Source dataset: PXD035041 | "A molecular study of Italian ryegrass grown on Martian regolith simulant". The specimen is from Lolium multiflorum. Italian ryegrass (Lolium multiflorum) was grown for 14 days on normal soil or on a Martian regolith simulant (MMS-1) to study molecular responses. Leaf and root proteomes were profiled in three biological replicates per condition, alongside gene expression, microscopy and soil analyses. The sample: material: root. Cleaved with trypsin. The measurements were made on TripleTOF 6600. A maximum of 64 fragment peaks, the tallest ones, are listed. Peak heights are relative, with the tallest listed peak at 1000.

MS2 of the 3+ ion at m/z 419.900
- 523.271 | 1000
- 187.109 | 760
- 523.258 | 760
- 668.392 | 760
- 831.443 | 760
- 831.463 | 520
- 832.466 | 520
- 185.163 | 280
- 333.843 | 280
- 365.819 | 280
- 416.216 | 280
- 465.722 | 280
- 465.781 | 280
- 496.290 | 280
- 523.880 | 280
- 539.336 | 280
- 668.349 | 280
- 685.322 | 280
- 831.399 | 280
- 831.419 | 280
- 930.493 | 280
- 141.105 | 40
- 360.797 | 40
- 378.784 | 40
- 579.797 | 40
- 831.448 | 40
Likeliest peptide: VLDVYEAHLAK (secure)
Modifications: none; Molecular formula: C58H92N14O17; Calculated mass: 1256.6765 Da; Explained intensity: 40%; Backbone bonds with an ion: 6 of 10; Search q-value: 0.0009; Neutral mass: 1256.678 Da; Residues the ladder does not order: A7-K11
Marked peaks:
  523.271 y(9)++
  668.392 y(6)
  831.443 y(7)
  185.163 a(2)
  416.216 y(7)++
  539.336 y(5)
  930.493 y(8)
  579.797 y(10)++